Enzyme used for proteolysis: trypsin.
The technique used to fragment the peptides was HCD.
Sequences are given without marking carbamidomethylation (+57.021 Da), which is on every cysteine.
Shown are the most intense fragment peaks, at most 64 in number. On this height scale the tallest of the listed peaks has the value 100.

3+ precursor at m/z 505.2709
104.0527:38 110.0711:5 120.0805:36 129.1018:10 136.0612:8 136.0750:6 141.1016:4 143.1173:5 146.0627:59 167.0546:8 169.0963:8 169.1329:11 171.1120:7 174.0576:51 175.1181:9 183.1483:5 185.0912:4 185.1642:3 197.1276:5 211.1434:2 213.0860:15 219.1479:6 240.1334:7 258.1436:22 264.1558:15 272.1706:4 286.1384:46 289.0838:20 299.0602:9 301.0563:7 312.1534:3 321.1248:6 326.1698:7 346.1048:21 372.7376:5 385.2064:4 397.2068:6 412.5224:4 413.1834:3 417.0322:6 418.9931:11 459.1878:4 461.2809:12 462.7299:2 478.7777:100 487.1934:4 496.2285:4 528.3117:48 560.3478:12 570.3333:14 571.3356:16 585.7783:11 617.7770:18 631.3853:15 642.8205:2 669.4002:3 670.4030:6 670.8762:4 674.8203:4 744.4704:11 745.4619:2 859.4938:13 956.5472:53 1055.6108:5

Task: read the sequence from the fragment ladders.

The uncharged mass of the precursor at m/z 505.2709 (3+) is 1512.791 Da.

From a start of water plus a proton (19.018), the y ions read from the C-terminal end:
y1 175.1181: +156.1003 = R
y(n) 461.2809: +286.1628 = a gap, not read here
y(n) 560.3478: +99.0669 = V
y(n) 631.3853: +71.0375 = A
y(n) 744.4704: +113.0851 = L/I
y(n) 859.4938: +115.0234 = D
y(n) 956.5472: +97.0534 = P
y(n) 1055.6108: +99.0636 = V
From the last y ion to the whole peptide (MH+): 458.19 = a gap, not read here

b ladder, read from the N-terminal end, beginning with a proton (1.007):
b1 174.0576: +173.0503 = M with the terminal +42.01
b2 289.0838: +115.0262 = D
b3 346.1048: +57.0210 = G
b4 459.1878: +113.0830 = L/I

Combined: (ac)-MDGLVPDLAV[gap 286.1628]R. These steps give only the mass of each gap. Read L as L or I.

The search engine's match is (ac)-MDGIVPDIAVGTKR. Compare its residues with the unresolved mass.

GTK weighs 286.164, for the gap of 286.1628.
Total: 1512.797 Da calculated, 1512.791 Da from the precursor.

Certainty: 99%
Labelled peaks:
- immonium M, 104.0527
- int(GI-CO), 143.1173
- a1, 146.0627
- int(VP-CO), 169.1329
- int(GI), 171.1120
- b1, 174.0576
- y1, 175.1181
- int(PD-CO), 185.0912
- int(VP), 197.1276
- int(PD), 213.0860
- int(VGT-H2O), 240.1334
- int(VGT), 258.1436
- int(DGI), 286.1384
- b2, 289.0838
- int(VPD), 312.1534
- int(PDI), 326.1698
- b3, 346.1048
- y7^2, 372.7376
- int(DGIV), 385.2064
- int(PDIA), 397.2068
- b4, 459.1878
- y4, 461.2809
- y9^2, 478.7777
- y10^2, 528.3117
- y5, 560.3478
- y6, 631.3853
- y13^2, 670.8762
- y7, 744.4704
- y8, 859.4938
- y9, 956.5472
- y10, 1055.6108